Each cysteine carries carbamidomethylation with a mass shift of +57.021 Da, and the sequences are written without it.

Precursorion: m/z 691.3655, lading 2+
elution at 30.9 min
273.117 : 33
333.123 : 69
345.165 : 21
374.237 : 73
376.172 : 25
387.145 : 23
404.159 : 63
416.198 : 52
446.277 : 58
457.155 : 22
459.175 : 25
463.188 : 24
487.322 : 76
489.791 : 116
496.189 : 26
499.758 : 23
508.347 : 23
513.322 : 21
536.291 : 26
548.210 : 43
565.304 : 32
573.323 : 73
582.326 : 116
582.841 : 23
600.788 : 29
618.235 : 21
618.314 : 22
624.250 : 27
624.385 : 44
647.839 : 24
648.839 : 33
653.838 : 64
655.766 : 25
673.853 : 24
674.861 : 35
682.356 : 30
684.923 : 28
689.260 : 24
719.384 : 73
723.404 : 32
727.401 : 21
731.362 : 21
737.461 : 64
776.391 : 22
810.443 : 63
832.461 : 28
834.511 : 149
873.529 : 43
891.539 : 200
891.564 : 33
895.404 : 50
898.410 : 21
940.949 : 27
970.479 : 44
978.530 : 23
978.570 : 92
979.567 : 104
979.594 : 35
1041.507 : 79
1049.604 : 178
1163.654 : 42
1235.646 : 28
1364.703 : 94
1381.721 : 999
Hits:
#1 SMNASGPLHLNIK [99%]
Molecular formula: C59H100N18O18S; Theoretical neutral mass: 1380.7184 Da; Intensity explained: 67%; Bond coverage: 11 of 12; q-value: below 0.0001; Source protein: Chaperone protein DnaK (dnaK, P20442); Stretches of unproven order: N11-I12
Fragment matches:
273.117 → internal-NAS
333.123 → b3
374.237 → y3
404.159 → b4
446.277 → y8^2+
487.322 → y4
489.791 → y9^2+
548.210 → b6
573.323 → y11-18^2+
582.326 → y11^2+
618.314 → b12^2+
624.385 → y5
647.839 → y12^2+
682.356 → precursor-18^2+
737.461 → y6
834.511 → y7
891.539 → y8
895.404 → b9
978.570 → y9
979.567 → y9 isotope
1049.604 → y10
1163.654 → y11
1381.721 → precursor

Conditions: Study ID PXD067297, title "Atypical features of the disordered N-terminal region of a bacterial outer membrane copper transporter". Species sampled: Caulobacter vibrioides NA1000. Sample conditions: strain: NA1000; medium: PYE. The peptides come from proteins digested with trypsin. The data come from timsTOF Pro.